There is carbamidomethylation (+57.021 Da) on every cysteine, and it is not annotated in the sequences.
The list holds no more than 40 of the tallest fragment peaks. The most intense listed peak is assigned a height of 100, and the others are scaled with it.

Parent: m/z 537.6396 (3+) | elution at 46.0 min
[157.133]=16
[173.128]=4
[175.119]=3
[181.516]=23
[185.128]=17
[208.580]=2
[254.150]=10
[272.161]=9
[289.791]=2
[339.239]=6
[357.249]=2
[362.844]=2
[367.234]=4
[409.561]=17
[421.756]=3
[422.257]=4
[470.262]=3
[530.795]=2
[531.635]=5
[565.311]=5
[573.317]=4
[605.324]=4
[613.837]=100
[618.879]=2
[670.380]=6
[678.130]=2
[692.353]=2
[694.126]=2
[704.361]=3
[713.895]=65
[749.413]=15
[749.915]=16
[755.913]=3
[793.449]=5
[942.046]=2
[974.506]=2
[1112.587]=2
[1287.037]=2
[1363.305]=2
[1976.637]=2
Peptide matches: {"LASLPASELRPIMGR": "very strong, 99%"}
Mods: none; Elemental formula: C70H123N21O20S; Precursor mass error: -0.3 ppm; Intensity explained: 75%; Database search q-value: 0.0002; Source protein: microtubule-severing ATPase (CHLRE_16g650151v5, A0A2K3CST1); Position in protein: 479-493; Precursor neutral mass: 1609.897 Da
Peak labels: y1 at 175.119; y5 at 573.317; y7++ at 421.756; y10++ at 565.311; y11++ at 613.837; y12++ at 670.380; y13++ at 713.895; y14++ at 749.413; b2 at 185.128; b3 at 272.161; y10-NH3 at 1112.587; y11-NH3++ at 605.324; b3-H2O at 254.150; b4-H2O at 367.234; a2 at 157.133; precursor-H2O+++ at 531.635; y14++ isotope at 749.915

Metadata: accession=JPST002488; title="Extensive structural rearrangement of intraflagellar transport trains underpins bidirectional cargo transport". Sample origin: Chlamydomonas reinhardtii. The sample: strain: CC-4422 (dhc1b-3, mt+); genotype: dhc1b-3 temperature-sensitive dynein-2 heavy chain mutant; material: cilia; treatment: 34 °C for 10 hours, in situ DSSO cross-linking; medium: Tris-acetate-phosphate (TAP); extract: DSSO cross-linked peptides, size exclusion chromatography fraction; fraction: SEC C4. enzyme=trypsin. Which instrument? Orbitrap Eclipse.